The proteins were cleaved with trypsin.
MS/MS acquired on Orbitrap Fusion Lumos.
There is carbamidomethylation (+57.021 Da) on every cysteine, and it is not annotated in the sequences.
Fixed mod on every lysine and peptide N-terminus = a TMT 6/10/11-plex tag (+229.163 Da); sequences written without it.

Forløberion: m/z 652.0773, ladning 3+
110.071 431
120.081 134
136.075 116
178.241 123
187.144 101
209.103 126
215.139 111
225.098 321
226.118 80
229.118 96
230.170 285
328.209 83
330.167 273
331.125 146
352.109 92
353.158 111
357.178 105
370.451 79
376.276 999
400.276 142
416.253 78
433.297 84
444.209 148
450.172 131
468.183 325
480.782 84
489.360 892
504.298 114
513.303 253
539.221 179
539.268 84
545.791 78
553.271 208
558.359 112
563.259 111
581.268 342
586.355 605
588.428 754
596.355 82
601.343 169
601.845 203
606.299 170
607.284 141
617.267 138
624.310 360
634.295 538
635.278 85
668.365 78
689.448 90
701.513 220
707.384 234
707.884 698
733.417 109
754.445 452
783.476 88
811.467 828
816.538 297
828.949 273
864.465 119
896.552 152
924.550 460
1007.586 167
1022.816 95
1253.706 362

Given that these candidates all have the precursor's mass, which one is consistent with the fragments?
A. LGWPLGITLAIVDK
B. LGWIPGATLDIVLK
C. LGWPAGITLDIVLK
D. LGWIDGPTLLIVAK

Option: C; peptide: LGWPAGITLDIVLK.

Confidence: 0.99
Assigned peaks: {"internal-IT-CO": 187.144, "internal-IT": 215.139, "internal-PAG": 226.118, "internal-LD": 229.118, "intact tag": 230.170, "internal-TLD": 330.167, "y1": 376.276, "b2": 400.276, "y2": 489.360, "a3": 558.359, "b3": 586.355, "y3": 588.428, "y4": 701.513, "b5": 754.445, "a6": 783.476, "b6": 811.467, "y5": 816.538, "a7": 896.552, "b7": 924.550, "b8-H2O": 1007.586, "b10": 1253.706}